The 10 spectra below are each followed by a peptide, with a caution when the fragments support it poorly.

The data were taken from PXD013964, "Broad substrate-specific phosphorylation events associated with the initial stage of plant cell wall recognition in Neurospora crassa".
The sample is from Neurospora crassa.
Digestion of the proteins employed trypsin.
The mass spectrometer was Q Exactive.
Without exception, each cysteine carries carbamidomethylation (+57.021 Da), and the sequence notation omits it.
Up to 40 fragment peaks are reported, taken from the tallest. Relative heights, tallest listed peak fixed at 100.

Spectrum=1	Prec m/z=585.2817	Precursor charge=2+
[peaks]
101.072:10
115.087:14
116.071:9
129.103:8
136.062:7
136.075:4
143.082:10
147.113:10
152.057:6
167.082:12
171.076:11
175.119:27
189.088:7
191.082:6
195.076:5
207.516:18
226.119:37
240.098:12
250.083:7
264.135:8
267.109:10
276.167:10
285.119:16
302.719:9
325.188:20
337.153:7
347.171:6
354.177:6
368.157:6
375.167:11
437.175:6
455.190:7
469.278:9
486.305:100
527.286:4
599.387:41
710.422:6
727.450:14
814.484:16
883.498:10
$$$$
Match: STS(ph)SQLPITR
Match probability: 80%
Not ruled out: ST(ph)SSQLPITR (prob. 10%); S(ph)TSSQLPITR (prob. 5%)
Same sequence; the site is what is uncertain.
Marked peaks (best match): 101.072: imm Q, 171.076: b(2)-H2O, 175.119: y(1), 189.088: b(2), 276.167: y(2), 469.278: y(4)-NH3, 486.305: y(4), 599.387: y(5), 710.422: y(6)-NH3, 727.450: y(6), 814.484: y(7), 883.498: y(8)-H3PO4

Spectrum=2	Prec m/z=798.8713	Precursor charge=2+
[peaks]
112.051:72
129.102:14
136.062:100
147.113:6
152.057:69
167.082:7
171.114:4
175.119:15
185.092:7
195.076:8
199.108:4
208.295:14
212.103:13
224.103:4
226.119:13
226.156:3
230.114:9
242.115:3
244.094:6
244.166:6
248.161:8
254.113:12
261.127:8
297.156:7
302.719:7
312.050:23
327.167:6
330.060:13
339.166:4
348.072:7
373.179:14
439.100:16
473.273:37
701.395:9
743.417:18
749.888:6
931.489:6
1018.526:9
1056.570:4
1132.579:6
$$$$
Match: S(ph)PSLNSSTPQASGKR
Match probability: 60%
Not ruled out: SPS(ph)LNSSTPQASGKR (prob. 25%)
Same sequence; the site is what is uncertain.
Marked peaks (best match): 167.082: b(2)-H3PO4, 175.119: y(1), 254.113: b(3)-H3PO4, 743.417: y(7), 749.888: parent-H3PO4 2+, 931.489: y(9), 1018.526: y(10), 1132.579: y(11)

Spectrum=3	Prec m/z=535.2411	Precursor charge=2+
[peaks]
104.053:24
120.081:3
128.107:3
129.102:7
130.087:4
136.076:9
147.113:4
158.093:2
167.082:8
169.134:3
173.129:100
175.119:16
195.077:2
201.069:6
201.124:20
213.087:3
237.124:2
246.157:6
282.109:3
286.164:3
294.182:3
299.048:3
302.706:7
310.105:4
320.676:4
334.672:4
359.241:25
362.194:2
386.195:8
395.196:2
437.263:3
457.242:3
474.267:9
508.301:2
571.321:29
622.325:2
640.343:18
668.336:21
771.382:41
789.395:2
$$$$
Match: SLMS(ph)PDIAR
Match probability: 99%
Not ruled out: -
PTMs: phosphorylation on S4
Chemical formula: C41H73N12O17PS
Matched intensity: 75%
Order not shown by the fragments: S1-L2, M3-S4
Marked peaks: 104.053: imm M, 158.093: y(1)-NH3, 173.129: a(2), 175.119: y(1), 201.124: b(2), 213.087: PD internal, 246.157: y(2), 286.164: y(5) 2+, 299.048: MS(ph) internal, 320.676: y(6)-H3PO4 2+, 359.241: y(3), 386.195: y(7)-H3PO4 2+, 457.242: y(4)-NH3, 474.267: y(4), 571.321: y(5), 640.343: y(6)-H3PO4, 771.382: y(7)-H3PO4

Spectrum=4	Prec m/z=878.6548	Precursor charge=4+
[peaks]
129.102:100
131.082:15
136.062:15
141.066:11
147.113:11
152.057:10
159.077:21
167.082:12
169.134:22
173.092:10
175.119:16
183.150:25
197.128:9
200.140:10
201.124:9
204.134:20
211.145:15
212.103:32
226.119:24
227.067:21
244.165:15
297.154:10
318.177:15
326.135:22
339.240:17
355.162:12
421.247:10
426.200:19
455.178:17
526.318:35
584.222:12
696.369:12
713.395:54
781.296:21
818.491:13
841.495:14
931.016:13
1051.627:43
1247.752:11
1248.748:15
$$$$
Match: ASATDS(ph)ANESES(ph)AAAKPQEASTPVPIKPQAVNGK
Match probability: 15%
Not ruled out: ASATDS(ph)ANES(ph)ESAAAKPQEASTPVPIKPQAVNGK (prob. 15%); ASATDSANES(ph)ES(ph)AAAKPQEASTPVPIKPQAVNGK (prob. 10%); ASAT(ph)DSANESES(ph)AAAKPQEASTPVPIKPQAVNGK (prob. 5%)
Same sequence; the site is what is uncertain.
Marked peaks (best match): 129.102: y(1)-H2O, 131.082: a(2), 141.066: b(2)-H2O, 147.113: y(1), 159.077: b(2), 169.134: PV-CO internal, 173.092: AT internal, 183.150: PI-CO internal, 197.128: PV internal, 200.140: AK internal, 204.134: y(2), 211.145: PI internal, 212.103: b(3)-H2O, 226.119: PQ internal, 297.154: PQA internal, 318.177: y(3), 339.240: PIK internal, 355.162: PQE internal, 421.247: y(8) 2+, 426.200: PQEA internal, 526.318: y(10) 2+, 696.369: y(7)-NH3, 713.395: y(7), 841.495: y(8), 931.016: y(18) 2+, 1051.627: y(10), 1247.752: y(12), 1248.748: y(12) 13C

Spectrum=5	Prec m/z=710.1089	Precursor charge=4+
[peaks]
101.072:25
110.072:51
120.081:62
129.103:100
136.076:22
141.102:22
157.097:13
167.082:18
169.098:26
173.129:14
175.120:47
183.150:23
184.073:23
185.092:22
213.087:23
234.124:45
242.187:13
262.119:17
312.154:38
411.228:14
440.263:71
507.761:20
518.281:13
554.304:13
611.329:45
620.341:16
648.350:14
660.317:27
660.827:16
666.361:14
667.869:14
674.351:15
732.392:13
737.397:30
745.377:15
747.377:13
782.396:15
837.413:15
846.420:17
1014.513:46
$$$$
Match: LSQHTVAPSVGAQELPSFGAPRS(ph)PPAR
Match probability: 65%
Not ruled out: LSQHTVAPSVGAQELPS(ph)FGAPRSPPAR (prob. 20%)
Same sequence; the site is what is uncertain.
Marked peaks (best match): 101.072: imm Q, 110.072: imm H, 120.081: imm F, 129.103: VG-CO internal, 141.102: AP-CO internal, 157.097: VG internal, 167.082: PS-H2O internal, 169.098: AP internal, 173.129: a(2), 175.120: y(1), 185.092: PS internal, 312.154: b(3)-NH3, 440.263: y(4), 611.329: y(12)-H3PO4 2+, 648.350: b(6)-H2O, 660.317: y(12) 2+, 666.361: b(6), 667.869: y(13)-H3PO4 2+, 732.392: y(14)-H3PO4 2+, 737.397: b(7)

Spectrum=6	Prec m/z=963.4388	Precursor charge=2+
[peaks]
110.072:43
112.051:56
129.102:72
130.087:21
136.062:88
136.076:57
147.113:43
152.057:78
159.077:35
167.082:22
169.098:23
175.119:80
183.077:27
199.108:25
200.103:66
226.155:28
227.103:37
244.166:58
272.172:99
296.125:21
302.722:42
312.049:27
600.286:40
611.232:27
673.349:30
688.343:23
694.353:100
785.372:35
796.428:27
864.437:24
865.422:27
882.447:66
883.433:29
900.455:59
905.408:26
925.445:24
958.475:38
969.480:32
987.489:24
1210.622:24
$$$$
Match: MTAGTGVLQS(ph)PPGTSAGASR
Match probability: 50%
Not ruled out: -
Marked peaks: 175.119: y(1), 200.103: AGA internal, 600.286: b(7)-H2O, 688.343: y(8)-H2O, 882.447: y(10)-H2O, 883.433: y(10)-NH3, 900.455: y(10), 969.480: y(11)-H3PO4, 1210.622: y(13)-H3PO4

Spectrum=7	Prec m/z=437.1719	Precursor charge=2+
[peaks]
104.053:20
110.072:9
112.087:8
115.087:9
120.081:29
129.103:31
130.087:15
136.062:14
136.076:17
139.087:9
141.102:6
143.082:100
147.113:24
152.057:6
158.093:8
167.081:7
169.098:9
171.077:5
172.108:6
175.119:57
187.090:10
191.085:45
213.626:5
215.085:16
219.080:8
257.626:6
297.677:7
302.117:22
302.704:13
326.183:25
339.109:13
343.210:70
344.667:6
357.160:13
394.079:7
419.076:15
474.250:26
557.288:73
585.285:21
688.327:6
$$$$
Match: SMT(ph)MPAR
Match probability: 99%
Not ruled out: -
PTMs: phosphorylation on T3
Chemical formula: C31H57N10O13PS2
Matched intensity: 49%
Order not shown by the fragments: S1-M2, P5-A6
Marked peaks: 104.053: imm M, 112.087: imm R-NH3, 141.102: PA-CO internal, 158.093: y(1)-NH3, 169.098: PA internal, 175.119: y(1), 191.085: a(2), 219.080: b(2), 302.117: b(3)-H3PO4, 326.183: y(3)-NH3, 343.210: y(3), 344.667: y(6)-H3PO4 2+, 474.250: y(4), 557.288: y(5)-H3PO4, 688.327: y(6)-H3PO4

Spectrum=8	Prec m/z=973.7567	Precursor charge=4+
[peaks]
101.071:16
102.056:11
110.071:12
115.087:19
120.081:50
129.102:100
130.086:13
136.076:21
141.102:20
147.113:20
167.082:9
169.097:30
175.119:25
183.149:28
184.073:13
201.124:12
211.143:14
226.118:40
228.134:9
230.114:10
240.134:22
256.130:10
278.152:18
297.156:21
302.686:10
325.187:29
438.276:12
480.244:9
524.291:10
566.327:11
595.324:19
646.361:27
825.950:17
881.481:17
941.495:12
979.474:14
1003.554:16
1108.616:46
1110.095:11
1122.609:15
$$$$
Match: SAKPS(ph)PFLAPQASGSAVPINLQPGRPGIASPATPASLMK
Match probability: 50%
Not ruled out: S(ph)AKPSPFLAPQASGSAVPINLQPGRPGIASPATPASLMK (prob. 10%)
Same sequence; the site is what is uncertain.
Marked peaks (best match): 101.071: imm Q, 120.081: imm F, 129.102: y(1)-H2O, 130.086: y(1)-NH3, 147.113: y(1), 256.130: ASP internal, 278.152: y(2), 297.156: APQ internal, 325.187: PIN internal, 566.327: PINLQ internal, 646.361: y(6), 825.950: y(17) 2+, 881.481: b(9)-H3PO4, 979.474: b(9), 1003.554: y(20) 2+, 1108.616: y(22) 2+

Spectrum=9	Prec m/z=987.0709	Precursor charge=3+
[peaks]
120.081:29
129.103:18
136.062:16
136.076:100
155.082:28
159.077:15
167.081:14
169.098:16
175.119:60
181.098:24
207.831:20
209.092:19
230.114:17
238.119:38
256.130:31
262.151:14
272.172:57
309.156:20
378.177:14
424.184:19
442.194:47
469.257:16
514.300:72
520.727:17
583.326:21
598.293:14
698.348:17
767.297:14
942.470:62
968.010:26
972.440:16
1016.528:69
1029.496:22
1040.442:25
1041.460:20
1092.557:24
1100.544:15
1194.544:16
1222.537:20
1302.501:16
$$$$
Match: RT(ph)QTEATSDSYPGTADASPFDS(ph)PLER
Match probability: 40%
Not ruled out: RTQT(ph)EATSDSYPGTADASPFDS(ph)PLER (prob. 40%)
Same sequence; the site is what is uncertain.
Marked peaks (best match): 120.081: imm F, 136.076: imm Y, 155.082: PG internal, 159.077: GT internal, 175.119: y(1), 230.114: QT internal, 238.119: PGT-H2O internal, 256.130: PGT internal, 442.194: PGTAD internal, 469.257: b(4)-H3PO4, 514.300: y(4), 520.727: y(8) 2+, 583.326: y(5)-H3PO4, 598.293: b(5)-H3PO4, 698.348: y(6)-H3PO4, 767.297: b(6), 942.470: y(8)-H3PO4, 972.440: b(9)-H3PO4, 1029.496: y(9)-H3PO4, 1040.442: y(8), 1100.544: y(10)-H3PO4, 1222.537: b(11)-H3PO4, 1302.501: b(11)-H2O

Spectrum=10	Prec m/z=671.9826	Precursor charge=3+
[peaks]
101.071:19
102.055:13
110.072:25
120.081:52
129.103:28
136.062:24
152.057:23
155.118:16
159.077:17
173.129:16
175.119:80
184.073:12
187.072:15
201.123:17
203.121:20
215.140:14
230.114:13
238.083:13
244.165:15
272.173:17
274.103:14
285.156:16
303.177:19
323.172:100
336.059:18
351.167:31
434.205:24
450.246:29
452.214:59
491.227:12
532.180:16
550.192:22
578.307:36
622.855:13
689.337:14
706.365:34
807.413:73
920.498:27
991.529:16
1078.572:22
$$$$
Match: (pyro)-QGS(ph)LTGESLSALTQQFQR
Match probability: 98%
Not ruled out: -
PTMs: cyclisation to pyroglutamate on the N-terminus and phosphorylation on S3
Chemical formula: C82H133N24O33P
Matched intensity: 67%
Order not shown by the fragments: Q1-S3, L4-T5, G6-L9
Marked peaks: 101.071: imm Q, 102.055: imm E, 120.081: imm F, 159.077: TG internal, 173.129: SL-CO internal, 175.119: y(1), 187.072: GE internal, 201.123: SL internal, 215.140: LT internal, 230.114: TQ internal, 238.083: b(3)-H3PO4, 274.103: GES internal, 303.177: y(2), 336.059: b(3), 351.167: b(4)-H3PO4, 450.246: y(3), 452.214: b(5)-H3PO4, 532.180: b(5)-H2O, 550.192: b(5), 578.307: y(4), 689.337: y(5)-NH3, 706.365: y(5), 807.413: y(6), 920.498: y(7), 991.529: y(8), 1078.572: y(9)